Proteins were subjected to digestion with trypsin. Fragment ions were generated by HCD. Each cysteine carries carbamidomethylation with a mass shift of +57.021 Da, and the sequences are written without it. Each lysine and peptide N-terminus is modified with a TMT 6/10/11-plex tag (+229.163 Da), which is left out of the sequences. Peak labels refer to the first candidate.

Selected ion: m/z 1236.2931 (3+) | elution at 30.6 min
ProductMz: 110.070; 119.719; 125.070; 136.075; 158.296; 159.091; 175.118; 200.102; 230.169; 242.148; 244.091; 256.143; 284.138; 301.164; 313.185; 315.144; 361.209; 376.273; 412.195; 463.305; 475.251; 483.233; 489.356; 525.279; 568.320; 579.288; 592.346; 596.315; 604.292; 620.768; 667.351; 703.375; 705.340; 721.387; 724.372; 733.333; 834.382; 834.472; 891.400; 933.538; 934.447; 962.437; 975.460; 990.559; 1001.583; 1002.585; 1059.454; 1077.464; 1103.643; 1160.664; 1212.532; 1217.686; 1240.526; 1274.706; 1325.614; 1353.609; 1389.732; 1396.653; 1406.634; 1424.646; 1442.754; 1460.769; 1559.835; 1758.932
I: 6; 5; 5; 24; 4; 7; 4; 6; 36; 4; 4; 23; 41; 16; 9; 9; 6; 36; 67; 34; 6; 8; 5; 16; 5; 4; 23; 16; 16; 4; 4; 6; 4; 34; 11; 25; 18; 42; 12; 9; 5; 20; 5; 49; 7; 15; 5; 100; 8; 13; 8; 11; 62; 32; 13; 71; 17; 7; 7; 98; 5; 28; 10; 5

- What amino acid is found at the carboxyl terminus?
  Lysine (K)

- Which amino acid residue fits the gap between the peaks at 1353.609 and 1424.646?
  The match is alanine (A): gap 71.037, residue mass 71.037.

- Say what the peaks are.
  136.075 → imm Y
159.091 → imm W
200.102 → internal-AQ
230.169 → intact tag
242.148 → internal-QL
244.091 → internal-NE
256.143 → internal-PW-CO
284.138 → internal-PW
313.185 → internal-QLA
315.144 → internal-WQ
361.209 → b1+
376.273 → y1+
412.195 → internal-PWQ
463.305 → y2+
475.251 → b2+
483.233 → internal-APWQ
525.279 → internal-PWQL
592.346 → y3+
596.315 → internal-PWQLA
604.292 → b3+
703.375 → y4-H2O+
705.340 → a4+
721.387 → y4+
724.372 → internal-PWQLAQ
733.333 → b4+
834.382 → b5+
834.472 → y5+
891.400 → b6+
933.538 → y6+
934.447 → a7+
962.437 → b7+
990.559 → y7+
1059.454 → b8-H2O+
1077.464 → b8+
1103.643 → y8+
1160.664 → y9+
1212.532 → a9+
1217.686 → y10+
1240.526 → b9+
1274.706 → y11+
1325.614 → a10+
1353.609 → b10+
1389.732 → y12+
1396.653 → a11+
1406.634 → b11-H2O+
1424.646 → b11+
1442.754 → y13-H2O+
1460.769 → y13+
1559.835 → y14+
1758.932 → y16+

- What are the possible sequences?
  MNEETGADYLAPWQLAQVADGGGLGVIEESK
Estimated confidence: 0.90

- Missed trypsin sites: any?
  Count: 0.